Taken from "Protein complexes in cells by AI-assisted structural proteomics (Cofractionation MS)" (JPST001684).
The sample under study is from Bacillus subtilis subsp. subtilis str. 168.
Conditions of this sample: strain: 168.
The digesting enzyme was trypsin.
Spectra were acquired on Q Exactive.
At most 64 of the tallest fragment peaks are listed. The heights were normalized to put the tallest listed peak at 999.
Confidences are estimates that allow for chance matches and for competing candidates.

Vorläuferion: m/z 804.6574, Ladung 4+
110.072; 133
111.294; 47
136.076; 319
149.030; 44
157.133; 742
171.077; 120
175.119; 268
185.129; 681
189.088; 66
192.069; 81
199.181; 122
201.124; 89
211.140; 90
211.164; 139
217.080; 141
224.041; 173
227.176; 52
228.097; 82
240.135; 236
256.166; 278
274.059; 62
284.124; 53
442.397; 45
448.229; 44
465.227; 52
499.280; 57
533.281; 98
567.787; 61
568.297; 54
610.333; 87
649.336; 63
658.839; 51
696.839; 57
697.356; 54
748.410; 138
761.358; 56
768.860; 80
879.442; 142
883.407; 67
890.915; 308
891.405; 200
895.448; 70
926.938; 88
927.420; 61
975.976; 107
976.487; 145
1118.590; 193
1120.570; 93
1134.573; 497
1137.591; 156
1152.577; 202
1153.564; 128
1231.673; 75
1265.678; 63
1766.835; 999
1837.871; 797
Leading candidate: ALAAGGHAVM[+15.9949]LGSLLAGTSESPGETEIYQGRR, 0.90
Elemental formula: C136H223N41O47S
Theoretical neutral mass: 3214.6041 Da
Mass error: -1.1 ppm
Share of listed intensity explained: 67%
Bonds covered: 12 of 31
Protein's organism: Bacillus subtilis
Stretches of unproven order: A1-L2, A4-A8, L11-G12, G17-E20, S21-R31
Matched peaks: H immonium (110.072) | Y immonium (136.076) | a2 (157.133) | int. TS-H2O (171.077) | y1 (175.119) | b2 (185.129) | int. TS (189.088) | int. LL-CO (199.181) | int. SL (201.124) | int. SE (217.080) | int. LL (227.176) | b3 (256.166) | int. PGE (284.124) | b10++ (448.229) | y4-NH3 (499.280) | b12++ (533.281) | b13-H2O++ (567.787) | b8 (649.336) | y12++ (696.839) | b9 (748.410) | b10 (895.448) | y18++ (975.976) | b13-H2O (1134.573) | b13 (1152.577) | b14 (1265.678) | y16 (1766.835) | y17 (1837.871)